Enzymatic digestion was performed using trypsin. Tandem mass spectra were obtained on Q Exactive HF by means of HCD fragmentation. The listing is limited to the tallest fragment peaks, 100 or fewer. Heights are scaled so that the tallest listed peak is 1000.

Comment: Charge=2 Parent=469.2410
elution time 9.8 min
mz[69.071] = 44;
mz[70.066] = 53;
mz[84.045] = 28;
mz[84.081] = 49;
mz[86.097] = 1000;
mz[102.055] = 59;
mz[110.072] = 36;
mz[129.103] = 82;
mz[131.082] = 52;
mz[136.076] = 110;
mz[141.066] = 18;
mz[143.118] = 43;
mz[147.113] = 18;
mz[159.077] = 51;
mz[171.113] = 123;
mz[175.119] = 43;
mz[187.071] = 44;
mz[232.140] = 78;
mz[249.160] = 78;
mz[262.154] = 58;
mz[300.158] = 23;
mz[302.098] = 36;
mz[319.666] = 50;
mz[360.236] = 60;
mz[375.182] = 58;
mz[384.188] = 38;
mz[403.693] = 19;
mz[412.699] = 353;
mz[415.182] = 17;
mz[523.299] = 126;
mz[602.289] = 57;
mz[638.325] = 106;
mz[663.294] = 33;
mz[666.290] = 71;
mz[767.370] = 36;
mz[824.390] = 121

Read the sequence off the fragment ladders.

With a charge of 2+, the precursor at m/z 469.2410 amounts to 936.467 Da as a neutral molecule.

Take water plus a proton (19.018) as the start and read the y series from the C-terminus:
y1 175.119: +156.101 = R
y2 232.140: +57.021 = G
y3 360.236: +128.096 = K
y4 523.299: +163.063 = Y
y5 638.325: +115.026 = D
y6 767.370: +129.045 = a mass that would fit E
y7 824.390: +57.020 = G
Final y -> MH+: 113.08 = L/I

b series, reading in from the N-terminus, initial value a proton (1.007):
b2 171.113: +170.106 = possibly A + V, or G + L/I
b3 300.158: +129.045 = a mass that would fit E
b4 415.182: +115.024 = D

That gives LG<129.045>DYKGR; these steps do not settle the rest. I and L are not distinguished.

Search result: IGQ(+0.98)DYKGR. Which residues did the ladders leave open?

129.045 = Q(+0.98) (calculated 129.043)
Peptide mass: 936.466 Da (calculated).

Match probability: 99%
Annotation: K-NH3 immonium (84.081), L/I immonium (86.097), Y immonium (136.076), a2 (143.118), internal GQ(+0.98)-CO (159.077), b2 (171.113), y1 (175.119), internal GQ(+0.98) (187.071), y2 (232.140), y4^2 (262.154), b3 (300.158), internal GQ(+0.98)D (302.098), y5^2 (319.666), y3 (360.236), y6-H2O^2 (375.182), y6^2 (384.188), y7-H2O^2 (403.693), y7^2 (412.699), b4 (415.182), y4 (523.299), y5 (638.325), y6 (767.370), y7 (824.390)